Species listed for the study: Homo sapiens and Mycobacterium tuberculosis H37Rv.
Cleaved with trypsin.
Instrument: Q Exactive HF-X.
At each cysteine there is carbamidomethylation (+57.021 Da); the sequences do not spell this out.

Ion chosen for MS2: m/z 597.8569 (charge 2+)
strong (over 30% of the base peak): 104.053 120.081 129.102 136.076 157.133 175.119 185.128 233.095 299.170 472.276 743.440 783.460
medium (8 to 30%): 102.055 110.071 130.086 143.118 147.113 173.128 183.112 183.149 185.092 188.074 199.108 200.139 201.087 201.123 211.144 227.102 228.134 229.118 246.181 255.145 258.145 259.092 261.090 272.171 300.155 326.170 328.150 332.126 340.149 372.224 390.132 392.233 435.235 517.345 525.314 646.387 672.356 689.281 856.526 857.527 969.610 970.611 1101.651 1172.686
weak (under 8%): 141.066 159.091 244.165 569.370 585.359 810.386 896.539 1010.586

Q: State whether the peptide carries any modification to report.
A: Nope.

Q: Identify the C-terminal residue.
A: Lysine, written K.

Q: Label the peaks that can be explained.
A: 102.055: imm. E | 129.102: y_1-H2O | 130.086: y_1-NH3 | 147.113: y_1 | 157.133: a_2 | 185.128: b_2 | 246.181: y_2 | 299.170: b_3 | 326.170: internal PEV | 392.233: y_7(2+) | 472.276: y_4 | 585.359: y_5 | 783.460: y_7 | 896.539: y_8 | 1010.586: y_9

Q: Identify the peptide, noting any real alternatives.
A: ALNLPTLPEVK
Certainty: near certain
Lower-ranked matches: none